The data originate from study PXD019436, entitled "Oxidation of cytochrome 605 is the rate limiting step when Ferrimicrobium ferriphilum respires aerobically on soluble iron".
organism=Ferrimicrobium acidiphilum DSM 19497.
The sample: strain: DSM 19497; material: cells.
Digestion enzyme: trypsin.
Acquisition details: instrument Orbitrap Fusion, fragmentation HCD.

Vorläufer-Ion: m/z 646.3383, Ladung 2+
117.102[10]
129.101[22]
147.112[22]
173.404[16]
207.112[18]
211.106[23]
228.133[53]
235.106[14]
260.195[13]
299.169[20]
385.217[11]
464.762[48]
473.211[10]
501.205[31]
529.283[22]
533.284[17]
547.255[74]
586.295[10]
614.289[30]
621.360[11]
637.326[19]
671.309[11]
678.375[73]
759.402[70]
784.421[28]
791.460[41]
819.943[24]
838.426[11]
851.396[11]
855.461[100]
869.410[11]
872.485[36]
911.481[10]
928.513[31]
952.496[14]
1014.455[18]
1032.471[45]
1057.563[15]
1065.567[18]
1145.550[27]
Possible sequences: {"SFEHLGPTYIK": "99%"}
Mods: none | Share of listed intensity explained: 51% | Protein's organism: Ferrimicrobium acidiphilum
Fragment ions: 678.375 y6 | 464.762 y8^2 | 1032.471 b9 | 791.460 y7 | 928.513 y8 | 501.205 b4 | 614.289 b5 | 1145.550 b10 | 147.112 y1 | 129.101 y1-18 | 529.283 y9^2 | 637.326 p-18^2 | 1014.455 b9-18 | 207.112 a2 | 1057.563 y9 | 235.106 b2 | 260.195 y2 | 851.396 b8-18 | 671.309 b6 | 869.410 b8 | 621.360 y5 | 473.211 a4 | 586.295 a5